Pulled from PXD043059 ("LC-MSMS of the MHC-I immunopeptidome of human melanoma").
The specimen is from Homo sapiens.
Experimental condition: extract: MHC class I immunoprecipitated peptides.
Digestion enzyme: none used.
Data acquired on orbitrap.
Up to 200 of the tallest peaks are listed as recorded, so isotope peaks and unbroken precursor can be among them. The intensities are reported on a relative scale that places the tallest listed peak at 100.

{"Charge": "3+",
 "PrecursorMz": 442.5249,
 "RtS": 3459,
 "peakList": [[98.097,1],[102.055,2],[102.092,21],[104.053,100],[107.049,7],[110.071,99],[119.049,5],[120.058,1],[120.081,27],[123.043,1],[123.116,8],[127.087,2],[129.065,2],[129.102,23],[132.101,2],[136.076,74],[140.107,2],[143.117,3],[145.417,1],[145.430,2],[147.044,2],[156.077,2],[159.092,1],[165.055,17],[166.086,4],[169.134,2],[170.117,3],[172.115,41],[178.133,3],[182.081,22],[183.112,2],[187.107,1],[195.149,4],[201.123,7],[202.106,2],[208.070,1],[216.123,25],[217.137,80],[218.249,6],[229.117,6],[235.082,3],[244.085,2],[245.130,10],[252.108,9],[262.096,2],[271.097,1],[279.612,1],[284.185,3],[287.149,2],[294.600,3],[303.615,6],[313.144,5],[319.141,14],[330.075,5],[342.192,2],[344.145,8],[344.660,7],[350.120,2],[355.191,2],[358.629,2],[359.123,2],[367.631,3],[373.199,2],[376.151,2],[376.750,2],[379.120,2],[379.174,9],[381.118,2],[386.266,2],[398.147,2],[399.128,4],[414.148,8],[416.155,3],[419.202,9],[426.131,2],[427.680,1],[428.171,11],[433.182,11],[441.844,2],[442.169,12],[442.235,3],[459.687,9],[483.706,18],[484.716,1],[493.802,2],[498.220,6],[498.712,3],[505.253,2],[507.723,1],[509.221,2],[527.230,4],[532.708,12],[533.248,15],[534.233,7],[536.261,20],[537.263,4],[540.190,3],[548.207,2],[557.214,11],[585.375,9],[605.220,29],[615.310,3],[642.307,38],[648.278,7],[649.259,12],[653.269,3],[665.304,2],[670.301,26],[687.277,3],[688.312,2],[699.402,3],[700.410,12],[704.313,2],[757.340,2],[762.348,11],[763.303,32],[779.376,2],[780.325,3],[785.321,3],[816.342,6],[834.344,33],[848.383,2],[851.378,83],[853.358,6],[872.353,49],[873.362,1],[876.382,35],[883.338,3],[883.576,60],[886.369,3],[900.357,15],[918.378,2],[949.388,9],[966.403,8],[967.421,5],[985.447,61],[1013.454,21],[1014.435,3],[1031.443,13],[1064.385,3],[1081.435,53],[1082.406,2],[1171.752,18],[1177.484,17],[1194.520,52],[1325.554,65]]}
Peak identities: 104.053 (imm(M)) | 110.071 (imm(H)) | 120.081 (imm(F)) | 136.076 (imm(Y)) | 182.081 (y1) | 201.123 (int LD-CO) | 217.137 (a2) | 229.117 (int LD) | 245.130 (b2) | 252.108 (int NH) | 319.141 (y2) | 344.145 (y5-NH3^2+) | 416.155 (y3-NH3) | 419.202 (int DFR) | 433.182 (y3) | 483.706 (y7^2+) | 532.708 (y8-NH3^2+) | 533.248 (int FRDN) | 534.233 (int DDFR) | 548.207 (y4) | 687.277 (y5-NH3) | 704.313 (y5) | 834.344 (y6-NH3) | 851.378 (y6) | 949.388 (y7-NH3) | 966.403 (y7) | 1081.435 (y8) | 1177.484 (y9-NH3) | 1194.520 (y9) | 1325.554 (p)
Peptide: MLDDFRDNHY (0.99)
Mods: none
Molecular formula: C57H80N16O19S
Monoisotopic mass: 1324.5506 Da
Error: +1.7 ppm
Backbone bonds with an ion: 9 of 9
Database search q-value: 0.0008
Source protein: Zinc finger and BTB domain-containing protein 1 (ZBTB1, Q9Y2K1)
Order taken from the database: none